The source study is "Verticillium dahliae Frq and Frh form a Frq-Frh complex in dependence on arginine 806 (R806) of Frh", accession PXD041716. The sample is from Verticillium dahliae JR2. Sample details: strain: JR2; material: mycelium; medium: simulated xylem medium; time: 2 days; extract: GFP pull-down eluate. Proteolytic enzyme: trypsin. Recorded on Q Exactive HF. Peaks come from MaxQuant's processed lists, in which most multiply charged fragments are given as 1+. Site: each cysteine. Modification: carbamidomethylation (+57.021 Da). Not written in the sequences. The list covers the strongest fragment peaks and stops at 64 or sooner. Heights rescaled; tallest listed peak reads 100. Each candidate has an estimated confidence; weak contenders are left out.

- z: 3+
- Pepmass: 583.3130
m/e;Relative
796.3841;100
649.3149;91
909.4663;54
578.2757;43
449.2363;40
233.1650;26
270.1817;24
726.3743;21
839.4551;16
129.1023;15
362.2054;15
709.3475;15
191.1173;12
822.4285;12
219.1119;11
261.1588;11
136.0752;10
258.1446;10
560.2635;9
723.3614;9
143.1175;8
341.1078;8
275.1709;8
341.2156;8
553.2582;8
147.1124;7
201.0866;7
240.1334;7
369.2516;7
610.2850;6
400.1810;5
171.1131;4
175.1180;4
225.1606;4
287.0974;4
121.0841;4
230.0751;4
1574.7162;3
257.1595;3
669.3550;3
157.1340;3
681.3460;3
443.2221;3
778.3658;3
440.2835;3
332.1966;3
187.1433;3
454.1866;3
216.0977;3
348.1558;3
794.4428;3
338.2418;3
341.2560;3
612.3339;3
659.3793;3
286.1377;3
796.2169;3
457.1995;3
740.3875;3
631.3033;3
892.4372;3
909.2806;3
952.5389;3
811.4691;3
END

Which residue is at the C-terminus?
K, lysine.

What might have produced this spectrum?
VGIVANDGILFAESSQK
Confidence: 99%

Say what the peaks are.
a2 at 129.1023, int. GI-CO at 143.1175, y1 at 147.1124, int. GI at 171.1131, int. FA-CO at 191.1173, int. AE at 201.0866, int. SQ at 216.0977, int. FA at 219.1119, int. ND at 230.0751, int. LF-CO at 233.1650, y2-H2O at 257.1595, y2-NH3 at 258.1446, int. LF at 261.1588, b3 at 270.1817, y2 at 275.1709, int. DGI at 286.1377, int. NDG at 287.0974, int. LFA at 332.1966, int. GIVA at 341.2156, a4 at 341.2560, int. FAE at 348.1558, y3 at 362.2054, b4 at 369.2516, int. VAND at 400.1810, b5 at 440.2835, y4 at 449.2363, y5-H2O at 560.2635, y5 at 578.2757, y6-H2O at 631.3033, y6 at 649.3149, b7 at 669.3550, y13-H2O^2 at 681.3460, b8-NH3 at 709.3475, b8 at 726.3743, y7-H2O at 778.3658, y7 at 796.3841, a9 at 811.4691, b9-NH3 at 822.4285, b9 at 839.4551, y8-NH3 at 892.4372, y8 at 909.4663, b10 at 952.5389

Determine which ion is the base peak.
m/z: 796.3841 | Ion: y7 | Description: the last 7 residues (FAESSQK), charge 1+

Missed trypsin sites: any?
No site was missed.